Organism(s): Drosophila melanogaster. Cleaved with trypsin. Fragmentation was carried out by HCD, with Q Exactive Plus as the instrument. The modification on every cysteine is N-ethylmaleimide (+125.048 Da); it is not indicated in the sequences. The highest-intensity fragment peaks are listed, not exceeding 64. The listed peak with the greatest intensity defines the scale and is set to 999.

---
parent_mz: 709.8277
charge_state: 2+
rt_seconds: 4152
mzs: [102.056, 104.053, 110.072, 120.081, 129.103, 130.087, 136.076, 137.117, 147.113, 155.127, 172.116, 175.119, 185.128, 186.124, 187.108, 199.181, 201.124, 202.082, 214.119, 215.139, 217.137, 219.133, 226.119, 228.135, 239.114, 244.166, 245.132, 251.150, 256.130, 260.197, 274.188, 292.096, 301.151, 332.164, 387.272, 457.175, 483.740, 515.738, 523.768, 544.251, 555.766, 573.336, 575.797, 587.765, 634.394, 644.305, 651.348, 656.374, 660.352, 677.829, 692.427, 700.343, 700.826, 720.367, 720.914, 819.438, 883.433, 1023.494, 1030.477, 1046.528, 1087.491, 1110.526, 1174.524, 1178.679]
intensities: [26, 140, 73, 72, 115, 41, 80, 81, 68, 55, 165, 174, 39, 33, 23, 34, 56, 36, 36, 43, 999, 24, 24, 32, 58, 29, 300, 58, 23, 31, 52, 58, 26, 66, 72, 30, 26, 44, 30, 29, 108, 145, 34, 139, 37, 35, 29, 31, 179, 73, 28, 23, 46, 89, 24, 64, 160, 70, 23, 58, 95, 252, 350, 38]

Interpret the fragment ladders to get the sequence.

At charge 2+, a precursor m/z of 709.8277 gives a neutral mass of 1417.641 Da.

From the C-terminus, the y series, with water plus one proton (19.018) as its origin:
y1 175.119: +156.101 = R
y2 274.188: +99.069 = V
y3 387.272: +113.084 = L/I
y? 573.336: +186.064 = a gap (could be W, or A + D, or E + G, in either order)
y? 720.367: +147.031 = M(+15.99)
y? 883.433: +163.066 = Y
y? 1030.477: +147.044 = M(+15.99)
y? 1087.491: +57.014 = G
y? 1174.524: +87.033 = S
Last y ion to whole peptide (MH+): 244.12 = a gap (could be F + P, or L/I + M, in either order)

b-ion series, N-terminus onward, starting at 1.007 (a proton):
b2 245.132: +244.125 = a gap (could be F + P, or L/I + M, in either order)
b3 332.164: +87.032 = S

That gives (244.125 Da)SGM[Oxidation]YM[Oxidation](186.064 Da)LVR; these steps do not settle the rest. I and L are not distinguished.

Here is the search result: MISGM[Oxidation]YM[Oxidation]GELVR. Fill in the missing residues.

Gap 244.125 -> MI (244.125)
Gap 186.064 -> GE (186.064)
Whole peptide: calculated 1417.640 Da, measured 1417.641.

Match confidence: 99%
Matched peaks:
| m/z | ion |
|---|---|
| 102.056 | E immonium |
| 104.053 | M immonium |
| 136.076 | Y immonium |
| 175.119 | y1 |
| 201.124 | internal IS |
| 217.137 | a2 |
| 245.132 | b2 |
| 274.188 | y2 |
| 292.096 | internal SGM[Oxidation] |
| 332.164 | b3 |
| 387.272 | y3 |
| 483.740 | y8-CH4SO^2+ |
| 515.738 | y8^2+ |
| 544.251 | y9^2+ |
| 555.766 | y10-CH4SO^2+ |
| 573.336 | y5 |
| 587.765 | y10^2+ |
| 644.305 | y11^2+ |
| 656.374 | y6-CH4SO |
| 677.829 | precursor-CH4SO^2+ |
| 700.826 | precursor-H2O^2+ |
| 720.367 | y6 |
| 819.438 | y7-CH4SO |
| 883.433 | y7 |
| 1023.494 | y9-CH4SO |
| 1030.477 | y8 |
| 1087.491 | y9 |
| 1110.526 | y10-CH4SO |
| 1174.524 | y10 |